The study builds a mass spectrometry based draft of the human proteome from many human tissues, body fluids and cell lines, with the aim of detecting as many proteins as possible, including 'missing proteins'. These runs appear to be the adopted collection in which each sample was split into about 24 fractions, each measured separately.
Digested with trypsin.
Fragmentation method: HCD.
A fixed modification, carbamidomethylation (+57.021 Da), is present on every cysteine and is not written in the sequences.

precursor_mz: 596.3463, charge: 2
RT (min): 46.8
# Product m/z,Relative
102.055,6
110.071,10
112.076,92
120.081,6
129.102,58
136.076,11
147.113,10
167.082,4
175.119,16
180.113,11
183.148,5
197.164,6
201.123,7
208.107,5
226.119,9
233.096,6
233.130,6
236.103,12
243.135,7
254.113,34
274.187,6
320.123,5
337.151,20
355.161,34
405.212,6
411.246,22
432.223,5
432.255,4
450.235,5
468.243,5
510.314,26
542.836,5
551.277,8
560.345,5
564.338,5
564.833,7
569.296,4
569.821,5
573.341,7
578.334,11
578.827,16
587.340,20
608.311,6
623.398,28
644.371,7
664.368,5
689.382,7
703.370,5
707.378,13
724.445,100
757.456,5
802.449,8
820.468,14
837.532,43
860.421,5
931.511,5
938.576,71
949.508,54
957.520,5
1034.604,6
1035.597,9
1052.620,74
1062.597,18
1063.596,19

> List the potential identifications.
{"[+42.0106]-PNTLTLVHVR": "almost certain"}

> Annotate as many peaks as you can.
110.071 imm(H); 112.076 a1; 175.119 y1; 226.119 a2; 236.103 b2-H2O; 254.113 b2; 274.187 y2; 337.151 b3-H2O; 355.161 b3; 411.246 y3; 450.235 b4-H2O; 468.243 b4; 510.314 y4; 551.277 b5-H2O; 569.296 b5; 587.340 prec-H2O++; 623.398 y5; 664.368 b6-H2O; 724.445 y6; 837.532 y7; 938.576 y8; 1034.604 y9-H2O; 1035.597 y9-NH3; 1052.620 y9

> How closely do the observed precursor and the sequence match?
We calculate m/z 596.3459, so the error is +0.7 ppm.

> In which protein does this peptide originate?
Nuclear pore complex protein Nup155 (NUP155, O75694), residues 382 to 391.

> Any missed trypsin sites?
None were missed.